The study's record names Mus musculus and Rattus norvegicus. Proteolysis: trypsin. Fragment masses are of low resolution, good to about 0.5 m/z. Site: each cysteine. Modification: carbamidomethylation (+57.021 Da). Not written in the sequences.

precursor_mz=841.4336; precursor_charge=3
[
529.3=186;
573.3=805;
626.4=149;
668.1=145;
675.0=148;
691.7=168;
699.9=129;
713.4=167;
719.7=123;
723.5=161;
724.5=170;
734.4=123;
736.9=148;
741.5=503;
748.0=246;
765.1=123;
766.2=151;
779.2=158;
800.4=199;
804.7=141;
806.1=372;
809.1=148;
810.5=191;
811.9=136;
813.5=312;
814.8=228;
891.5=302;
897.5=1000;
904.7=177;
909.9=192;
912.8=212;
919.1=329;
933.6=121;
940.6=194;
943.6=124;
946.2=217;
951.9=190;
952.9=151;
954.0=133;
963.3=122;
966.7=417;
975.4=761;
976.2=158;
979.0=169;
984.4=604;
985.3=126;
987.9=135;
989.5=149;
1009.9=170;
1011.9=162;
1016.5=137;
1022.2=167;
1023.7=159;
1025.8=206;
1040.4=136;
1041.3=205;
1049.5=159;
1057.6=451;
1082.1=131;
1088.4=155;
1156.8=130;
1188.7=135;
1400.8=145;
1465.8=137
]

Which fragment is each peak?
573.3 y5
626.4 b12^2
675.0 b13-H2O^2
723.5 b7-H2O
724.5 b14-H2O^2 or b7-NH3
741.5 b7
800.4 y7
813.5 b15^2
891.5 y16^2
897.5 y8
919.1 b17^2
966.7 b18-H2O^2
975.4 b18^2
1023.7 b10
1057.6 y9
1156.8 y10
1400.8 y12
1465.8 b14

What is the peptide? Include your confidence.
ERAALSLPANVEDVCPNIPSLEK
Conf.: 99%
Also possible: none

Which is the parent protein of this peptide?
Ryanodine receptor 2 (Ryr2, E9Q401, Mus musculus), residues 3190 to 3212 (shared; other genes: 1).

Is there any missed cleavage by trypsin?
1, namely after R2.